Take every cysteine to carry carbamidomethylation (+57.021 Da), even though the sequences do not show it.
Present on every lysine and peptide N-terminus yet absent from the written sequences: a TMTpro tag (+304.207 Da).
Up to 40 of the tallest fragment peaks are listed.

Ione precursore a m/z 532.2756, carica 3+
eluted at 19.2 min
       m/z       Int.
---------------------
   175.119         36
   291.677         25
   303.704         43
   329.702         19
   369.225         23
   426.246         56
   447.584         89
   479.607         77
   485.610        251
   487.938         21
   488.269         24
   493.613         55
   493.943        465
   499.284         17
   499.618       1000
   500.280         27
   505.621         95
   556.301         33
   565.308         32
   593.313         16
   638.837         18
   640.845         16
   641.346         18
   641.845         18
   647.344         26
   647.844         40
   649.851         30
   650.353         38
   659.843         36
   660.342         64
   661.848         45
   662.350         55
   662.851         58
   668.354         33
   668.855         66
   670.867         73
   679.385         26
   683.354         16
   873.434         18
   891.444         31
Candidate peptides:
1) RAGS(ph)QERGPPR 0.99
Mods: phosphorylation on S4 | Elemental formula: C56[13C]7H109N22[15N]2O22P | Monoisotopic mass: 1593.8061 Da | Share of listed intensity explained: 37% | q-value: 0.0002 | Taxon: Mus musculus | Residues the ladder does not order: R1-E6
Fragment annotation: {"y(1)": 175.119, "y(5)++": 291.677, "b(4)-H3PO4++": 329.702, "y(3)": 369.225, "y(4)": 426.246, "p-H3PO4+++": 499.618}

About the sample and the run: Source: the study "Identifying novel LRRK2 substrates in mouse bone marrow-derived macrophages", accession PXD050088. This one is from Mus musculus. Sample details: material: bone marrow-derived macrophages. Digestion was done with trypsin. Acquisition: HCD on Orbitrap Eclipse.